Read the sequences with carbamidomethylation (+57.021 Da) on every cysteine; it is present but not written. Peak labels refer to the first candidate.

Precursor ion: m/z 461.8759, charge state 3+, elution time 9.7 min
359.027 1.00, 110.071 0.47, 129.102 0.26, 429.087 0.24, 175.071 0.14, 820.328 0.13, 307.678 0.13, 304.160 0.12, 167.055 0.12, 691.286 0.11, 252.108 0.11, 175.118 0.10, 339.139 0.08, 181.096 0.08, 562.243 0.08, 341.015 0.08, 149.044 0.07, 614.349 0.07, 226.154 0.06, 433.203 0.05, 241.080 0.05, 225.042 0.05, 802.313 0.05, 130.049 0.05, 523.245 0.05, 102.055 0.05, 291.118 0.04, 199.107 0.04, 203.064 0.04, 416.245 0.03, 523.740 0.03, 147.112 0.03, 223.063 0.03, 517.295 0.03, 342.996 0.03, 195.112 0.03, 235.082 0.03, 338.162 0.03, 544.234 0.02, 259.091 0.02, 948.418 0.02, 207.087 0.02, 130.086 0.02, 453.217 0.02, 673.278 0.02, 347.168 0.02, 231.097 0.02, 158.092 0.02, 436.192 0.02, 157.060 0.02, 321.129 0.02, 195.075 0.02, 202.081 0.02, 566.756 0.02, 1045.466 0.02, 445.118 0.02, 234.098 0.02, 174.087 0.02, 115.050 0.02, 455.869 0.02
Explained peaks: y1 +R at 175.118, y2 +E at 304.160, y3 +E at 433.203, y4 +E at 562.243, y5 +E at 691.286, y6 +E at 820.328, y7 +K at 948.418, y8 +P at 1045.466, y8 2+ at 523.245, y9 2+ +S at 566.756, b2 +HN at 252.108, b3 +S at 339.139, b4 +P at 436.192, b6 2+ +KE at 347.168, y1-NH3 at 158.092, y4-H2O at 544.234, y5-H2O at 673.278, y6-H2O at 802.313, b2-H2O at 234.098, b2-NH3 at 235.082, b3-H2O at 321.129, b6-H2O 2+ at 338.162, p-H2O 3+ at 455.869, imm(E) at 102.055, imm(H) at 110.071
Putative peptide: HNSPKEEEEER (prob. 0.99)
Molecular formula: C55H86N18O24
Monoisotopic mass: 1382.6062 Da
Protein's organism: Mus musculus

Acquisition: The sample material stems from Mus musculus. Protein cleavage by trypsin. Run on Q Exactive HF, fragmented with HCD.